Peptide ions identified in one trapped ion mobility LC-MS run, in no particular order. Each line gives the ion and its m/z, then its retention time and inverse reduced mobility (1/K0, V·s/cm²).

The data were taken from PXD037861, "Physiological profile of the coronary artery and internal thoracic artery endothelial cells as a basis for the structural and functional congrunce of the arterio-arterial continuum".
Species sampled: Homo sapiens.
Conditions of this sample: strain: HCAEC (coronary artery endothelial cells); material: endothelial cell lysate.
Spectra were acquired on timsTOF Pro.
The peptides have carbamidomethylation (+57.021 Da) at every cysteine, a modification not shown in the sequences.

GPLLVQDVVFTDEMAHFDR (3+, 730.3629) RT 38.5 min; 1/K0 = 0.988
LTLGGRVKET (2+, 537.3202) RT 23.2 min; 1/K0 = 0.894
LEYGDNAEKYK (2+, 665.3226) RT 10.7 min; 1/K0 = 1.010
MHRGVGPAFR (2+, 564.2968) RT 12.6 min; 1/K0 = 0.921
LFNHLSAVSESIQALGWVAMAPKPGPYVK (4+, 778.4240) RT 41.8 min; 1/K0 = 1.070
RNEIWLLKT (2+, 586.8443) RT 24.2 min; 1/K0 = 0.909
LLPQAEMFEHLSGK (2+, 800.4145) RT 29.3 min; 1/K0 = 1.120
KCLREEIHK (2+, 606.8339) RT 6.8 min; 1/K0 = 0.938
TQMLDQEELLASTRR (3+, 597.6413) RT 22.7 min; 1/K0 = 0.906
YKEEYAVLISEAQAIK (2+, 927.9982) RT 30.8 min; 1/K0 = 1.168
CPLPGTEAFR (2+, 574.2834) RT 19.4 min; 1/K0 = 0.920
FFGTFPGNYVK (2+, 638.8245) RT 28.6 min; 1/K0 = 0.995
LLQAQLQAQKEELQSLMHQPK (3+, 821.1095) RT 29.5 min; 1/K0 = 1.107
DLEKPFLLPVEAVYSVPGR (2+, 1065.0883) RT 39.0 min; 1/K0 = 1.235
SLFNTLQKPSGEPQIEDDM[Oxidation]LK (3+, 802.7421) RT 33.1 min; 1/K0 = 1.058
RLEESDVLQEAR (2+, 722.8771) RT 15.7 min; 1/K0 = 1.035
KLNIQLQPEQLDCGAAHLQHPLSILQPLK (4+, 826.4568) RT 33.8 min; 1/K0 = 1.041
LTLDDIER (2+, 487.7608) RT 20.9 min; 1/K0 = 0.860
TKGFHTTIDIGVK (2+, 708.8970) RT 16.8 min; 1/K0 = 1.042
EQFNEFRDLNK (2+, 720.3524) RT 18.0 min; 1/K0 = 1.009
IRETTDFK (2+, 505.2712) RT 8.8 min; 1/K0 = 0.894
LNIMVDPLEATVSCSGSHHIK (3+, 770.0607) RT 28.5 min; 1/K0 = 1.065
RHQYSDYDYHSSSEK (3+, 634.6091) RT 7.8 min; 1/K0 = 0.905
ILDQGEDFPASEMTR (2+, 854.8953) RT 23.9 min; 1/K0 = 1.086
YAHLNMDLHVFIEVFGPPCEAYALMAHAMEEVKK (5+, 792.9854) RT 46.7 min; 1/K0 = 1.037
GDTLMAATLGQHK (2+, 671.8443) RT 17.3 min; 1/K0 = 1.044
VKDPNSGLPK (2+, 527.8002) RT 8.2 min; 1/K0 = 0.895
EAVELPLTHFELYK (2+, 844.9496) RT 33.6 min; 1/K0 = 1.137
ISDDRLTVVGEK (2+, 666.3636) RT 14.2 min; 1/K0 = 1.003
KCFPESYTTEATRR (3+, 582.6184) RT 11.9 min; 1/K0 = 0.878
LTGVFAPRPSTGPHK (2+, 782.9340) RT 13.5 min; 1/K0 = 1.095
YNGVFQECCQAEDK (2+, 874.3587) RT 15.4 min; 1/K0 = 1.092
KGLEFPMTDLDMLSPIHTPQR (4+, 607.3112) RT 36.6 min; 1/K0 = 0.882
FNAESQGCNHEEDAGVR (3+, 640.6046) RT 9.7 min; 1/K0 = 0.911
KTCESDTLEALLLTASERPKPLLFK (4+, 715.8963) RT 38.3 min; 1/K0 = 1.007
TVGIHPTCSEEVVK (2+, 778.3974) RT 13.5 min; 1/K0 = 1.072
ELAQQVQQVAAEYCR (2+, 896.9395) RT 27.6 min; 1/K0 = 1.114
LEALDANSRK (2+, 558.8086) RT 9.1 min; 1/K0 = 0.947
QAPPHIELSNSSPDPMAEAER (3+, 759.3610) RT 22.2 min; 1/K0 = 0.951
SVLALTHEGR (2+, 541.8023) RT 13.7 min; 1/K0 = 0.919
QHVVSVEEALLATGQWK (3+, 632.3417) RT 32.4 min; 1/K0 = 0.965
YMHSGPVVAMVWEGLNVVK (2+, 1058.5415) RT 40.0 min; 1/K0 = 1.249
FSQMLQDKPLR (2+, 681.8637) RT 16.3 min; 1/K0 = 1.016
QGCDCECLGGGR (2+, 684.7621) RT 8.8 min; 1/K0 = 0.959
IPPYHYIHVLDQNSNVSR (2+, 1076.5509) RT 22.0 min; 1/K0 = 1.251
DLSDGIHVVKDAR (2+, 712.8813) RT 15.7 min; 1/K0 = 1.045
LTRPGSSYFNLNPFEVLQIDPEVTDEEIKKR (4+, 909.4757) RT 39.7 min; 1/K0 = 1.059
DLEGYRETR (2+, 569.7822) RT 10.0 min; 1/K0 = 0.921
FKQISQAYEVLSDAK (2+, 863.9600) RT 24.6 min; 1/K0 = 1.158
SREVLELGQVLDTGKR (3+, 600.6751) RT 23.5 min; 1/K0 = 0.901
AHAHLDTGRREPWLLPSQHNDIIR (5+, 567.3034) RT 19.8 min; 1/K0 = 0.906
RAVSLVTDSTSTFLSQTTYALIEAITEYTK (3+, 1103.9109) RT 47.4 min; 1/K0 = 1.176